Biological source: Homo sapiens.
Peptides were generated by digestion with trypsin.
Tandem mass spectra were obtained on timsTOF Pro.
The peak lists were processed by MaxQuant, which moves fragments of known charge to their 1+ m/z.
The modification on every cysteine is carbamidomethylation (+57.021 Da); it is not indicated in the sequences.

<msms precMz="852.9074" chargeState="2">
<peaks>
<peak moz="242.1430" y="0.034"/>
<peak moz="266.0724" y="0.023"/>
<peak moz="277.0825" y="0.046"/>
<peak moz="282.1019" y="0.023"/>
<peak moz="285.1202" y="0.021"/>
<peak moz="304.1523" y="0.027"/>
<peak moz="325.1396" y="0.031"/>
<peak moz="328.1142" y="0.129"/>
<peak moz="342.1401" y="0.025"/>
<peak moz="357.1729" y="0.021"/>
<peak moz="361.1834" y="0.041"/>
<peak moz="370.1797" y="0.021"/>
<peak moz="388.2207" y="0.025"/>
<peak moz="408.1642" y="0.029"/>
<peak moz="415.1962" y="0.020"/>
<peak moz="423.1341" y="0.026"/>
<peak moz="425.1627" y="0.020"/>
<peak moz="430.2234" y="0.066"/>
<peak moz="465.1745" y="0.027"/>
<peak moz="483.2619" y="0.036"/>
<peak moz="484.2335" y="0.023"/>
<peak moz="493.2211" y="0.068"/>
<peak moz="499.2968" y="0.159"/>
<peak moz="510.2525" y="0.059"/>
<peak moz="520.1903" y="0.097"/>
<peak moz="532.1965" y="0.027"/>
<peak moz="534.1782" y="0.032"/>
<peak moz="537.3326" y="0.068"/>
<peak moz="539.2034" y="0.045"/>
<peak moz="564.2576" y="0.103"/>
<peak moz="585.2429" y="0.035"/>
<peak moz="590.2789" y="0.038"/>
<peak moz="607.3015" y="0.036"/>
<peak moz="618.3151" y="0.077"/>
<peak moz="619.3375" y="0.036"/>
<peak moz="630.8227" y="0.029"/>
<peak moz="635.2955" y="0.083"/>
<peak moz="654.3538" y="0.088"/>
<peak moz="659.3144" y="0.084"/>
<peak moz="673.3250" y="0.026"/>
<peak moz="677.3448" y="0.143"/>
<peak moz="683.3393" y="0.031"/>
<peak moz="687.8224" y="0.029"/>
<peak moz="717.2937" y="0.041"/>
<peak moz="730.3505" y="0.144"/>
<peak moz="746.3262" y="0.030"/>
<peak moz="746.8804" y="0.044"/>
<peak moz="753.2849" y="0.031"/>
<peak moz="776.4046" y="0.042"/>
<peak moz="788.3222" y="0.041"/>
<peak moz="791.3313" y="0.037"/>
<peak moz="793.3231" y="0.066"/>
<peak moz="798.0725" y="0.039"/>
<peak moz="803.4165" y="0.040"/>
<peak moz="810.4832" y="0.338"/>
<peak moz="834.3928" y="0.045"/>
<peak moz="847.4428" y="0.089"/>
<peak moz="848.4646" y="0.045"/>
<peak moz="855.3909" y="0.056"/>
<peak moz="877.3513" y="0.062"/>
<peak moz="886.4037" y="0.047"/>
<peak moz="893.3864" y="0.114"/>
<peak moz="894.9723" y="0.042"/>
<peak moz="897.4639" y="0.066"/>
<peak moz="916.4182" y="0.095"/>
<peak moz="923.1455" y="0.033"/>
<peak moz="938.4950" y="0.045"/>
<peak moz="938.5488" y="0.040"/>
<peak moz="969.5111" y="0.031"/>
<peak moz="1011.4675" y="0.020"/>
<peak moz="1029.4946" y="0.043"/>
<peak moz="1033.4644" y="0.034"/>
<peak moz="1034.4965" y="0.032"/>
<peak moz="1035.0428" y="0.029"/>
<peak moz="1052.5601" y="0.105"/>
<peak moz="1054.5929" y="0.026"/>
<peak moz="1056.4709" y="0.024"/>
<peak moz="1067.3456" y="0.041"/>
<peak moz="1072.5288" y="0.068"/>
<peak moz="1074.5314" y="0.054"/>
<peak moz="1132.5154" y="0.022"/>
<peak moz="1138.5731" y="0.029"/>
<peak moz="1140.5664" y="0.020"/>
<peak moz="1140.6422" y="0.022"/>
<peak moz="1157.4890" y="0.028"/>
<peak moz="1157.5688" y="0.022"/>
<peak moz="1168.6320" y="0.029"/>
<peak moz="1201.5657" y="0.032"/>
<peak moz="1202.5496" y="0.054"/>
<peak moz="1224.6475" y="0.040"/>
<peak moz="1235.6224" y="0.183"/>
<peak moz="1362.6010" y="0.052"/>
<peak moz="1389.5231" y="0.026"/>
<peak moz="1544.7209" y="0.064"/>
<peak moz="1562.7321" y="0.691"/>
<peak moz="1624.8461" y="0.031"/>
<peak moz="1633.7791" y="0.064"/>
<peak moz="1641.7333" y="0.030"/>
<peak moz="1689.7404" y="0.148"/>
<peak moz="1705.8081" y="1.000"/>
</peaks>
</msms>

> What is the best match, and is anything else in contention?
AAPDDPSGFAVLASCAR [99%]

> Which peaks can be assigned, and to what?
| m/z | ion |
|---|---|
| 493.2211 | y4+ |
| 564.2576 | y5+ |
| 677.3448 | y6+ |
| 776.4046 | y7+ |
| 847.4428 | y8+ |
| 1138.5731 | y11+ |
| 1235.6224 | y12+ |
| 618.3151 | y12++ |
| 1562.7321 | y15+ |
| 1633.7791 | y16+ |
| 1544.7209 | y15-H2O+ |
| 328.1142 | int(PDD) |

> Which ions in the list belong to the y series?
y4, y5, y6, y7, y8, y11, y12, y15 and y16.

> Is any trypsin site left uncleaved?
No site was missed.

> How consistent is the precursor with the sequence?
Error +3.8 ppm vs. calculated m/z 852.9041.